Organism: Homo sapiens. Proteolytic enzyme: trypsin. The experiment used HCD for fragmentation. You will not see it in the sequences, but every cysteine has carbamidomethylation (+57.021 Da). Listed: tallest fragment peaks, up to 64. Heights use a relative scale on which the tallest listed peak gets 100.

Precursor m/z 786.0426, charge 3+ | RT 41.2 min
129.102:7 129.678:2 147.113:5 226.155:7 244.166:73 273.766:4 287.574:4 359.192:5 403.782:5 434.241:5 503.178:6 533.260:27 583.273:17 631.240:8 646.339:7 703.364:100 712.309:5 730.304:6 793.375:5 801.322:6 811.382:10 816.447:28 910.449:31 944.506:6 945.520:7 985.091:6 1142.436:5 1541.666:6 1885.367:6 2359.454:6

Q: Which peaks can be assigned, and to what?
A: y1 (147.113), y2 (244.166), y3 (359.192), y5 (533.260), y6 (646.339), y7 (703.364), y8 (816.447), y10 (944.506), b5 (583.273), b6 (712.309), b7 (811.382), b8 (910.449), y1-H2O (129.102), y2-H2O (226.155), b7-H2O (793.375)

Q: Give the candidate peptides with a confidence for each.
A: (pyro)-QKEDVEVVGGSDGEGAIGLSSDPK
Match confidence: 99%